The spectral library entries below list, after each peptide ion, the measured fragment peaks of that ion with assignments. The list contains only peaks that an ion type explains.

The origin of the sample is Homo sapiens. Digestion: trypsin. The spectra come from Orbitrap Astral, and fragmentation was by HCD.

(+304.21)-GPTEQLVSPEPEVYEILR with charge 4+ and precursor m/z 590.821
  productMz:1244.645 | I:32 | ion:y10
  productMz:1116.618 | I:16 | ion:b8
  productMz:1018.553 | I:100 | ion:y8
  productMz:930.517 | I:19 | ion:b6
  productMz:792.462 | I:26 | ion:y6
  productMz:693.394 | I:80 | ion:y5
  productMz:689.378 | I:60 | ion:b4
  productMz:530.325 | I:22 | ion:y4
  productMz:401.287 | I:25 | ion:y3
  productMz:362.240 | I:18 | ion:b1
  productMz:136.075 | I:63 | ion:imm. Y
Reliability: confident

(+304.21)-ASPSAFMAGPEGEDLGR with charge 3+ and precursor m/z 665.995
  productMz:1131.501 | I:18 | ion:y11
  productMz:1000.470 | I:30 | ion:y10
  productMz:929.429 | I:51 | ion:y9
  productMz:872.409 | I:25 | ion:y8
  productMz:865.489 | I:17 | ion:b6
  productMz:855.373 | I:14 | ion:y8-NH3
  productMz:718.405 | I:38 | ion:b5
  productMz:646.311 | I:13 | ion:y6
  productMz:639.796 | I:13 | ion:y12²⁺
  productMz:629.361 | I:18 | ion:b4-H2O
  productMz:463.280 | I:15 | ion:b2
  productMz:436.707 | I:23 | ion:y8²⁺
  productMz:376.253 | I:12 | ion:b1
  productMz:345.222 | I:16 | ion:y3
  productMz:305.215 | I:30 | ion:tag ion
  productMz:120.080 | I:100 | ion:imm. F
Reliability: confident

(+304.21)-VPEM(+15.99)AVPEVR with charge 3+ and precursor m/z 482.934
  productMz:848.459 | I:11 | ion:b5
  productMz:777.414 | I:10 | ion:b4
  productMz:670.385 | I:23 | ion:y6
  productMz:630.374 | I:28 | ion:b3
  productMz:599.349 | I:5 | ion:y5
  productMz:500.281 | I:84 | ion:y4
  productMz:404.282 | I:100 | ion:b1
  productMz:403.231 | I:6 | ion:y3
  productMz:385.219 | I:9 | ion:y3-H2O
  productMz:376.287 | I:8 | ion:a1
  productMz:374.137 | I:38 | ion:internal PEM(+15.99)
  productMz:356.126 | I:8 | ion:internal PEM(+15.99)-H2O
  productMz:326.169 | I:9 | ion:internal VPE
  productMz:305.214 | I:29 | ion:tag ion
  productMz:274.186 | I:34 | ion:y2
  productMz:175.119 | I:16 | ion:y1
  productMz:158.091 | I:12 | ion:y1-NH3
Reliability: confident